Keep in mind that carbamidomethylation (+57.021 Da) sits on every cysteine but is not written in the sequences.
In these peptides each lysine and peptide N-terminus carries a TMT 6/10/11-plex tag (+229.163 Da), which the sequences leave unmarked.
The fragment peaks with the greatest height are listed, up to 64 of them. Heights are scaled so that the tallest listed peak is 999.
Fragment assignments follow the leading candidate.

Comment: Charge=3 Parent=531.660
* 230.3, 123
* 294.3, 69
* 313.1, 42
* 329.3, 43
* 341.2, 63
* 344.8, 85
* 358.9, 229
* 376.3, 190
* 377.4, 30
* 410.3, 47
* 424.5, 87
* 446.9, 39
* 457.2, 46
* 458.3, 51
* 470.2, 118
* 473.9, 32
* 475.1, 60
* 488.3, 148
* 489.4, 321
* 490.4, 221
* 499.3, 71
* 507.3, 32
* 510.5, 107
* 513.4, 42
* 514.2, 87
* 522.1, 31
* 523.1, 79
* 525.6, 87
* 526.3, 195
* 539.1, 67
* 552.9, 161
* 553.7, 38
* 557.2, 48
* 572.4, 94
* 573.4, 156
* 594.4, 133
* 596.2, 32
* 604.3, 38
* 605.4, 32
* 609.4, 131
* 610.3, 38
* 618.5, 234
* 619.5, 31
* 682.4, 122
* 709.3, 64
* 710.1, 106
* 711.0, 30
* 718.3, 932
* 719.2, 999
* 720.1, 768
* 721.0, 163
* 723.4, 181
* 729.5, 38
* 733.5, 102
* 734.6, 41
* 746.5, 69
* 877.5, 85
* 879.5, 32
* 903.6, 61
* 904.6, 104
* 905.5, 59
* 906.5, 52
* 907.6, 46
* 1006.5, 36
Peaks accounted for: 376.3 (y1 +K), 489.4 (y2 +L), 618.5 (y3 +E), 746.5 (y4 +Q), 877.5 (y5 +M), 1006.5 (y6 +E), 294.3 (b1^2+ +K), 358.9 (b2^2+ +E), 424.5 (b3^2+ +M), 488.3 (b4^2+ +Q), 552.9 (b5^2+ +E), 609.4 (b6^2+ +L), 525.6 (precursor-18^3+), 377.4 (y1 isotope), 619.5 (y3 isotope)
First choice: KEMQELK
P(correct): 99%
Chemical formula: C62[13C]12H128N13[15N]3O19S
Monoisotopic mass: 1591.9576 Da
Share of listed intensity explained: 24%
Backbone bonds with an ion: 6 of 6
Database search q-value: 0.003
Precursor neutral mass: 1591.958 Da

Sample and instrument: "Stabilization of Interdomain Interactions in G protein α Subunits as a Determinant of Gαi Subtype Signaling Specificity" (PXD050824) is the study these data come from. The sample derives from Homo sapiens. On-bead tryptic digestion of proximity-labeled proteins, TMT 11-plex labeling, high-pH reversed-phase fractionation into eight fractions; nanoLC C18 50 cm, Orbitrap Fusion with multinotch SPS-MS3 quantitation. Digestion: trypsin. Which instrument and fragmentation? Orbitrap Fusion and CID. Fragments were measured at unit resolution, so match them within 0.5 m/z.